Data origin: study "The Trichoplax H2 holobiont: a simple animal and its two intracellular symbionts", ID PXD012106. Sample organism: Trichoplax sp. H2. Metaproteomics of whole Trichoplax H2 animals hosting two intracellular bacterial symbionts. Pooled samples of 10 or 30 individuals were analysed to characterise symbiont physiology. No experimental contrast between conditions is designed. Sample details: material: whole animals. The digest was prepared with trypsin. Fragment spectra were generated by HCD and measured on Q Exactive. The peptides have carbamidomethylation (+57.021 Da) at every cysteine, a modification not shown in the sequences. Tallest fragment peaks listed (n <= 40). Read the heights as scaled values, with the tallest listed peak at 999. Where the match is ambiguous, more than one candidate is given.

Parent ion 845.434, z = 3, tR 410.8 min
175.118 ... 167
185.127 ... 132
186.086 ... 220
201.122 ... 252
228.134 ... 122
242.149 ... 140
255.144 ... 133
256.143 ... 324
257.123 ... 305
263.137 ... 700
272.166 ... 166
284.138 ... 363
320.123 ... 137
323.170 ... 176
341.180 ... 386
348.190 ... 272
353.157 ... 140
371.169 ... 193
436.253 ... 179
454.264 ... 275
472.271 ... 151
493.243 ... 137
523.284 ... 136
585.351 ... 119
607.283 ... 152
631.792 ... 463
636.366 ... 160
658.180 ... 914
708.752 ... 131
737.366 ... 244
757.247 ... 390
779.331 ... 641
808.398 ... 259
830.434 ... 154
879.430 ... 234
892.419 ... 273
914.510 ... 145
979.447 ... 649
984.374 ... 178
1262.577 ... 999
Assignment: SAISLLSLESASIPWSLGDNSCVK
How sure: good
Mods: only the fixed ones
Chemical formula: C110H180N28O38S
Bond coverage: 9 of 23
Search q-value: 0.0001
From protein: Glutamyl-tRNA synthetase (TRIADDRAFT_54976, B3RQG2)
Observed mass: 2533.280 Da
Residues the ladder does not order: S1-L5, S7-E9, S10-I13, P14-W15, G18-D19, S21-K24
Labelled peaks: 341.180: b4-H2O, 353.157: internal PWS-H2O, 371.169: internal PWS, 454.264: b5-H2O, 472.271: b5, 493.243: y4, 585.351: b6, 607.283: y5, 631.792: y11 2+, 779.331: y7, 892.419: y8, 914.510: b9, 979.447: y9, 1262.577: y11